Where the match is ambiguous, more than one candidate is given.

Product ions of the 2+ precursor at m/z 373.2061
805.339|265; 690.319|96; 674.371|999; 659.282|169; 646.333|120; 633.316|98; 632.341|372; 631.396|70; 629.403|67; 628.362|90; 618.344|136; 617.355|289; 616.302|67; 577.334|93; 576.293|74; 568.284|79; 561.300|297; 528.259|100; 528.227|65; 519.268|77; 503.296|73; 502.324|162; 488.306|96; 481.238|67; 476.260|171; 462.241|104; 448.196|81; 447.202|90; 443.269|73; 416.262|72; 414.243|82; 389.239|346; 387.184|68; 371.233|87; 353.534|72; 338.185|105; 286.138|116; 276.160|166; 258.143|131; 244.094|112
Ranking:
#1 AGDIIEK	almost certain
Elemental formula: C32H56N8O12; Monoisotopic mass: 744.4018 Da; Mass error: -5.5 ppm; Intensity explained: 41%; Precursor neutral mass: 744.398 Da
Fragment assignments:
ion	m/z
b3	244.094
y2-H2O	258.143
y2	276.160
int GDI	286.138
y3-H2O	371.233
y3	389.239
y4	502.324
y5	617.355
y6	674.371

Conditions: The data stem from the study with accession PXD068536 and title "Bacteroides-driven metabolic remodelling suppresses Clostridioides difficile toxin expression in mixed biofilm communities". Source species: Phocaeicola dorei CL02T00C15. Digested with trypsin. Recorded on timsTOF Pro.